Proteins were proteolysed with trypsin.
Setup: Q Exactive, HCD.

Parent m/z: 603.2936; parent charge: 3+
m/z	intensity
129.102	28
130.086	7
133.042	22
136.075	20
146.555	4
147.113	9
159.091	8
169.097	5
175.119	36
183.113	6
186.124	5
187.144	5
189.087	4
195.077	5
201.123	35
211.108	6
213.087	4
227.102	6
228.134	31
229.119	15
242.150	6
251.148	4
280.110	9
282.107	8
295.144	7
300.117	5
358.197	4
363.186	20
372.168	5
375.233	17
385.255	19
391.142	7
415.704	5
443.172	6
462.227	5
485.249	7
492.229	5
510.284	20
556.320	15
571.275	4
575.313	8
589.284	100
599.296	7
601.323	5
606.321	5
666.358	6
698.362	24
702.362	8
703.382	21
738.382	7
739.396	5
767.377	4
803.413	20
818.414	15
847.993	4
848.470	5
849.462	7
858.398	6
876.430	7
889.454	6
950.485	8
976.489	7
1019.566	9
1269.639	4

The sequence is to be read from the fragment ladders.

The precursor m/z of 603.2936 at charge 3+ translates to a neutral mass of 1806.859 Da.

y ladder, read from the C-terminal end, beginning with water plus a proton (19.018):
y1 147.113: +128.095 = K
y3 363.186: +216.073 = a mass that would fit D + T, or E + S
y4 492.229: +129.043 = E
y5 589.284: +97.055 = P
y6 702.362: +113.078 = L/I
y7 803.413: +101.051 = T
y8 950.485: +147.072 = F
Intact peptide (MH+) less the final y ion: 857.38 = an unassigned stretch

b series (read from the N-terminus; start 1.007, a proton):
b ion 372.168: +371.161 = an unassigned stretch
b ion 485.249: +113.081 = L/I
b ion 599.296: +114.047 = N
b ion 698.362: +99.066 = V
b ion 858.398: +160.036 = C(+57.02)

Combined: (371.161 Da)LNVC(+57.02)FTLPE(216.073 Da)K. These steps give only the mass of each gap. L is written for L/I.

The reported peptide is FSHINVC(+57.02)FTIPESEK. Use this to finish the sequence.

FSH accounts for the 371.161 gap (calc. 371.159).
SE accounts for the 216.073 gap (calc. 216.075).
The whole peptide comes to 1806.861 Da, against 1806.859 measured.

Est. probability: 0.99
Fragment annotation:
m/z 147.113: y1
m/z 363.186: y3
m/z 492.229: y4
m/z 589.284: y5
m/z 295.144: y5^2
m/z 702.362: y6
m/z 803.413: y7
m/z 950.485: y8
m/z 372.168: b3
m/z 485.249: b4
m/z 599.296: b5
m/z 698.362: b6
m/z 858.398: b7
m/z 129.102: y1-H2O
m/z 130.086: y1-NH3
m/z 571.275: y5-H2O
m/z 133.042: imm C(cam)